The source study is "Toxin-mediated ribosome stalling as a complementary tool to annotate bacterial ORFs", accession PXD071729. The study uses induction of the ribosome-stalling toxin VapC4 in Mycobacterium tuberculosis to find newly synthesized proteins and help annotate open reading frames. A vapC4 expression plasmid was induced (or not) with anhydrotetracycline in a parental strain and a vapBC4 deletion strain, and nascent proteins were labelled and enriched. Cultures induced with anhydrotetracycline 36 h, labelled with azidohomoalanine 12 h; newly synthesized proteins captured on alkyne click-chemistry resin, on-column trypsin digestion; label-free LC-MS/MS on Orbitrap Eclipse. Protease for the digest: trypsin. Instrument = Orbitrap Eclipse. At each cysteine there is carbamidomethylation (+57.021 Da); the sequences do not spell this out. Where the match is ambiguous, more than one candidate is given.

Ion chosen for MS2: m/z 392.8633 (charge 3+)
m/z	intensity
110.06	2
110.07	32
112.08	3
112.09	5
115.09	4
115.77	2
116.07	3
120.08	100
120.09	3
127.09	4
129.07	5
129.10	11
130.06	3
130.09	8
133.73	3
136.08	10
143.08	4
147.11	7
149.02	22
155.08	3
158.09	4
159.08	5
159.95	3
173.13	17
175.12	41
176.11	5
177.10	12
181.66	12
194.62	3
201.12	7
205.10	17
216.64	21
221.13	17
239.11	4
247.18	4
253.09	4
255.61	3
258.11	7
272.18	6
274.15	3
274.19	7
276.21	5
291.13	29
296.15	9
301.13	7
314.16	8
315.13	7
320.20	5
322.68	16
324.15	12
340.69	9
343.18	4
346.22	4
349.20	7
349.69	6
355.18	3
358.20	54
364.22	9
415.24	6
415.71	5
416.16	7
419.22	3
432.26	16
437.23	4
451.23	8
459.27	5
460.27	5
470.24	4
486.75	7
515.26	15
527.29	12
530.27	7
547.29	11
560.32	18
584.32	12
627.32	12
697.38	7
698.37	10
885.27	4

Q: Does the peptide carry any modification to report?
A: No.

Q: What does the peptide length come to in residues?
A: 11 residues.

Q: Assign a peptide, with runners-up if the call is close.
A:
1. FGAADAPDTRR: very strong

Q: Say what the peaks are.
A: 112.09 imm R-NH3; 115.09 internal-AA-CO; 120.08 imm F; 129.07 internal-GA; 143.08 internal-AA; 158.09 y1-NH3; 175.12 y1; 177.10 a2; 205.10 b2; 216.64 y3 2+; 258.11 internal-AAD; 274.15 y4 2+; 314.16 y5-NH3 2+; 315.13 internal-GAAD; 322.68 y5 2+; 358.20 y6 2+; 415.24 y3-NH3; 415.71 y7 2+; 432.26 y3; 451.23 y8 2+; 470.24 internal-PDTR; 486.75 y9 2+; 515.26 y10 2+; 530.27 y4-NH3; 627.32 y5-NH3; 697.38 y6-H2O; 698.37 y6-NH3